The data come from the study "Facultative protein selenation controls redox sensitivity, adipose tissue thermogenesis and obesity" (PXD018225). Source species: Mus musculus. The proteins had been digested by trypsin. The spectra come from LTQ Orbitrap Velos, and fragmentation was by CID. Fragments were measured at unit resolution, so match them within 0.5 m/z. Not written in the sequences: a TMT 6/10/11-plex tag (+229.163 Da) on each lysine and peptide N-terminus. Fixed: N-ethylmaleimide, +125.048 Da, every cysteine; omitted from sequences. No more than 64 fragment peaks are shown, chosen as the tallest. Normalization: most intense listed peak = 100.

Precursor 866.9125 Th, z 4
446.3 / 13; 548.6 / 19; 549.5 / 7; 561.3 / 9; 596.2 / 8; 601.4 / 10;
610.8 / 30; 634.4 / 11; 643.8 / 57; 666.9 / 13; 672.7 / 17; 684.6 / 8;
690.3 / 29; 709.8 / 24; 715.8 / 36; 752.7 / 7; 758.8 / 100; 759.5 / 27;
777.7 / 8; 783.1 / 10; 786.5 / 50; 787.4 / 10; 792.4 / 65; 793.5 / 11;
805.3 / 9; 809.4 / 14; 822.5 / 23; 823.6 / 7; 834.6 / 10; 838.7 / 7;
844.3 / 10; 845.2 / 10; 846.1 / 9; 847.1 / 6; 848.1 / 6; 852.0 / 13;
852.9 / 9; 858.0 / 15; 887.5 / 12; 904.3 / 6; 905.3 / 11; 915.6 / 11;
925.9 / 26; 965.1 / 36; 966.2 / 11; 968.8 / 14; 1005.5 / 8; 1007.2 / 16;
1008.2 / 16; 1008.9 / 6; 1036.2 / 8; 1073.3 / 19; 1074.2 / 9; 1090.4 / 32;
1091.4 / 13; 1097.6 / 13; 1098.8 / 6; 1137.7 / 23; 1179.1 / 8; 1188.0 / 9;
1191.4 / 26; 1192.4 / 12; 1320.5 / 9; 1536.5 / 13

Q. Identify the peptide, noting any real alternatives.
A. CKELFSSHQWVSEETCGDEDSLAR
Estimated probability: 99%

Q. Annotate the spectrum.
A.
758.8 b14+++ or b8++
792.4 b15+++
965.1 b11++
715.8 b13+++
1090.4 y9
690.3 y6
925.9 b18+++
1191.4 y10
1137.7 b14++
822.5 b9++
1073.3 b13++ or y9-NH3
809.4 y14-H2O++
1097.6 b23+++
1536.5 y13
1091.4 y9 13C
446.3 y4
887.5 b17+++
1192.4 y10 13C
915.6 b10++
844.3 y8-H2O
1320.5 y11
561.3 y5
805.3 y7
1188.0 b15++
1036.2 b21+++
1179.1 b15-H2O++
596.2 y10++
1008.9 b12++

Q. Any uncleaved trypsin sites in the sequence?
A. Yes: after K2 (1 in all).

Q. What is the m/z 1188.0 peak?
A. Ion: b15++. m/z: 1188.0. Corresponds to the first 15 residues (CKELFSSHQWVSEET), charge 2+.

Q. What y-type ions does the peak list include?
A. y4, y5, y6, y7, y9, y10, y11 and y13.

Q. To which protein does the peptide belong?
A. Tyrosine-protein phosphatase non-receptor type 1 (Ptpn1, P35821), residues 324 to 347.